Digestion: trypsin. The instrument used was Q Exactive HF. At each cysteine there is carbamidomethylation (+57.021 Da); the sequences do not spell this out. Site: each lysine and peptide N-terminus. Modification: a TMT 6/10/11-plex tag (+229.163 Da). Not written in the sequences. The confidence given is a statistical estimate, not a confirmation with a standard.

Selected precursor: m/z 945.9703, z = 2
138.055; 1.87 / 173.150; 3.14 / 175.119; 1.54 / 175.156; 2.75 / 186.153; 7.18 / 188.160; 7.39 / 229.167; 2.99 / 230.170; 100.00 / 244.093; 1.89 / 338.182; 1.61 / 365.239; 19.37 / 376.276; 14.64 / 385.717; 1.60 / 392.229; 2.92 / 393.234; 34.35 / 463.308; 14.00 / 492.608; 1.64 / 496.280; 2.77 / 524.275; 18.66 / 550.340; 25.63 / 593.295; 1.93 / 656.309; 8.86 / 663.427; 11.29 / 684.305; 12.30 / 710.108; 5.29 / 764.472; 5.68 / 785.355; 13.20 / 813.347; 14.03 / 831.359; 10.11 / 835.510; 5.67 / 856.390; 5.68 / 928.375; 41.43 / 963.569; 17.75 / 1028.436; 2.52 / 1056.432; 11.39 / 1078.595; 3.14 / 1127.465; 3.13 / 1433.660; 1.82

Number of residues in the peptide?
Residue count: 12.

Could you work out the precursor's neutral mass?
It is 1889.926 Da, since (m/z − 1.00728) × 2 gives that value.

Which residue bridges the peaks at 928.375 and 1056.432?
Here the gap is 128.057, a match for glutamine (Q) with its residue mass of 128.059.

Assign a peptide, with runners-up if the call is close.
YMCEN(+0.98)QATISSK [0.99]

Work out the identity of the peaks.
376.28 y1, 463.31 y2, 550.34 y3, 663.43 y4, 764.47 y5, 835.51 y6, 963.57 y7, 1078.60 y8, 393.23 b1, 524.28 b2, 684.31 b3, 813.35 b4, 928.38 b5, 1056.43 b6, 1127.47 b7, 365.24 a1, 496.28 a2, 656.31 a3, 785.36 a4, 1028.44 a6, 244.09 int(N(+0.98)Q), 230.17 cleaved tag

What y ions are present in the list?
y1, y2, y3, y4, y5, y6, y7 and y8.